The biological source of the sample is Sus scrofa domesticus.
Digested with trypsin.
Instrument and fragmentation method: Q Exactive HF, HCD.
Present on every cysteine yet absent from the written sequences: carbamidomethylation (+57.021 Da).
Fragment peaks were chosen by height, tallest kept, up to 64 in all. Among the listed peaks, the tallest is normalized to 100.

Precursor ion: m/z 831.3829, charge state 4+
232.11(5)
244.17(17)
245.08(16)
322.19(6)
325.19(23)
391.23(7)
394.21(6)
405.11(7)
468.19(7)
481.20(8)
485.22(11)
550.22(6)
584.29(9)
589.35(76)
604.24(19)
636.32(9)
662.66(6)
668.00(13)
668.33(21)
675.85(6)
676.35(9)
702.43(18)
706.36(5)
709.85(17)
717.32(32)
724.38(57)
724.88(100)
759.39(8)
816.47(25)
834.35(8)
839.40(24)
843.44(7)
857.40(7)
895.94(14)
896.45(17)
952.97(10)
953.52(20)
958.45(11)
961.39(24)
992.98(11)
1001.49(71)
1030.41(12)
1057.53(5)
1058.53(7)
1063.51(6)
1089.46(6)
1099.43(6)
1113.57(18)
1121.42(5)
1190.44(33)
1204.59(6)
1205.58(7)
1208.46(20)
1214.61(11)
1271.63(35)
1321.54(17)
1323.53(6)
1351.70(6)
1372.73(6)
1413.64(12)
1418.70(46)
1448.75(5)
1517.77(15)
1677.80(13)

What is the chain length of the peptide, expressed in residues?
28 residues in total.

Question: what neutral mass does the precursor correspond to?
Neutral mass: 3321.502 Da; formula: (m/z − 1.00728) × 4.

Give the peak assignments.
322.19 -> y_2 | 589.35 -> y_5 | 702.43 -> y_6 | 816.47 -> y_7 | 953.52 -> y_8 | 1113.57 -> y_9 | 1214.61 -> y_10 | 1271.63 -> y_11 | 636.32 -> y_11++ | 1418.70 -> y_12 | 709.85 -> y_12++ | 1517.77 -> y_13 | 759.39 -> y_13++ | 1677.80 -> y_14 | 839.40 -> y_14++ | 895.94 -> y_15++ | 952.97 -> y_16++ | 1001.49 -> y_17++ | 668.00 -> y_17+++ | 604.24 -> b_5 | 717.32 -> b_6 | 961.39 -> b_8 | 481.20 -> b_8++ | 1121.42 -> b_9 | 1208.46 -> b_10 | 1321.54 -> b_11 | 992.98 -> y_17-NH3++ | 1190.44 -> b_10-H2O | 245.08 -> internal ED | 325.19 -> internal LPN | 405.11 -> internal CED | 485.22 -> internal PNIC | 584.29 -> internal PNICV | 668.33 -> y_17+++ isotope | 896.45 -> y_15++ isotope

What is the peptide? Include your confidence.
KACEDIDECSLPNICVFGTCHNLPGLFR (99%)

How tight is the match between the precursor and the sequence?
The calculated m/z equals 831.3833; accordingly, the error equals -0.4 ppm.

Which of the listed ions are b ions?
b5, b6, b8, b9, b10 and b11.